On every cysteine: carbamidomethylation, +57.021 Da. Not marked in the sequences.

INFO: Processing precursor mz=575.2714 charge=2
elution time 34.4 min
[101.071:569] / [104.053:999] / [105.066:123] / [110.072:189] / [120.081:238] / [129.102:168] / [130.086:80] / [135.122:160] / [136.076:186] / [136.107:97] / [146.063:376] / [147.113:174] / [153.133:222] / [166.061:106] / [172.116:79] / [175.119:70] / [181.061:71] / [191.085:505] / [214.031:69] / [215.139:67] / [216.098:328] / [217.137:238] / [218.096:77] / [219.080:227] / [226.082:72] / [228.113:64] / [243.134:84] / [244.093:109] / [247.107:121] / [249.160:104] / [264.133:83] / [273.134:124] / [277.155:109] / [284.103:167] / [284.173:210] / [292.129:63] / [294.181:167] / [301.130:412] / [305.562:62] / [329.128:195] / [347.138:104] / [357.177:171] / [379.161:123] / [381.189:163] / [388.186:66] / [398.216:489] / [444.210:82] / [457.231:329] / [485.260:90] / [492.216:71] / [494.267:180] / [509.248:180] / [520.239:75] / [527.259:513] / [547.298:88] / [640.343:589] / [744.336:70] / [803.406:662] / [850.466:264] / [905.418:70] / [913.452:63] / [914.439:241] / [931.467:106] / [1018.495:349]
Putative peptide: MSQYLENMK[Label:13C(6)], probability 0.99
Molecular formula: C42[13C]6H78N12O16S2; Theoretical neutral mass: 1148.5301 Da; Error: -1.7 ppm; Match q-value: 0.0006; Protein's organism: Mus musculus; Precursor neutral mass: 1148.528 Da; Stretches of unproven order: none
Peak identities: 104.053 [M immonium], 803.406 [y6], 640.343 [y5], 101.071 [Q immonium], 527.259 [y4], 191.085 [a2], 398.216 [y3], 1018.495 [y8], 457.231 [y7-H2O^2], 216.098 [internal SQ], 914.439 [y7-NH3], 219.080 [b2], 153.133 [y1], 284.173 [y2], 329.128 [b3-H2O], 136.076 [Y immonium], 509.248 [y4-H2O], 357.177 [internal LEN], 381.189 [y3-NH3], 135.122 [y1-H2O], 379.161 [internal SQY], 244.093 [internal EN], 277.155 [internal YL], 931.467 [y7], 347.138 [b3], 249.160 [internal YL-CO], 136.107 [y1-NH3], 243.134 [internal LE], 264.133 [y4^2], 520.239 [internal YLEN], 226.082 [internal EN-H2O], 215.139 [internal LE-CO], 913.452 [y7-H2O], 292.129 [internal QY]

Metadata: The analysed material came from Mus musculus. The sample: treatment: pulsed SILAC heavy lysine diet. Peptides were produced with trypsin as the protease. Fragmentation mode: HCD.